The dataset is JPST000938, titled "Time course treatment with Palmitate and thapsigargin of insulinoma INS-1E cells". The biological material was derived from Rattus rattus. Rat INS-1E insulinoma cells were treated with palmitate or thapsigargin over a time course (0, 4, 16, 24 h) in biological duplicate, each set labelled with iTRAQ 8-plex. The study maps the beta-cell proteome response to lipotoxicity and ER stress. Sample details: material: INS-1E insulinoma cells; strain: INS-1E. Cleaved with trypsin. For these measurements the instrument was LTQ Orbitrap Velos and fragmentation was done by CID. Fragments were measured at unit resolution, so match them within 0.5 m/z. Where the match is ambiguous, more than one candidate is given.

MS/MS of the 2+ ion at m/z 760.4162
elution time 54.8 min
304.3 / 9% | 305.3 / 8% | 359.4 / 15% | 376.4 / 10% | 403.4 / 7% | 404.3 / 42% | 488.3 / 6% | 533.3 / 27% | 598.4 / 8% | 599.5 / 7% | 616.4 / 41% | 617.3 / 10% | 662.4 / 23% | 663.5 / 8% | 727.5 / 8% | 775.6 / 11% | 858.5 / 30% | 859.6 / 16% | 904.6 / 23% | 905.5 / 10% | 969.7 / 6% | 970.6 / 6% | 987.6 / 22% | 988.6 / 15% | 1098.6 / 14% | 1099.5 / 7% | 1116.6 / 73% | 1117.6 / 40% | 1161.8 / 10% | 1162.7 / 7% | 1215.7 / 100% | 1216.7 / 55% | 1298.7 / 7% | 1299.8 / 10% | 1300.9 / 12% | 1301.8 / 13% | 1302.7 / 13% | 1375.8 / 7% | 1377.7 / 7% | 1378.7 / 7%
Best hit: [iTRAQ8plex]-VEELEQELAR, near certain, 99%
Chemical formula: C58[13C]7H110N17[15N]O23; Monoisotopic mass: 1518.8196 Da; Error: -1.2 ppm; Share of listed intensity explained: 64%; Cleavages seen: 7 of 9; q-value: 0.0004; Observed mass: 1518.818 Da; Order not fixed by the main ion series: L8-R10
Peak labels: 359.4 [y3] | 376.4 [a1] | 404.3 [b1] | 488.3 [y4] | 533.3 [b2] | 598.4 [y5-H2O] | 616.4 [y5] | 617.3 [y5 iso1] | 662.4 [b3] | 663.5 [b3 iso1] | 727.5 [y6-H2O] | 775.6 [b4] | 858.5 [y7] | 859.6 [y7 iso1] | 904.6 [b5] | 905.5 [b5 iso1] | 969.7 [y8-H2O] | 987.6 [y8] | 988.6 [y8 iso1] | 1098.6 [y9-H2O] | 1099.5 [y9-H2O iso1] | 1116.6 [y9] | 1117.6 [y9 iso1] | 1161.8 [b7] | 1162.7 [b7 iso1]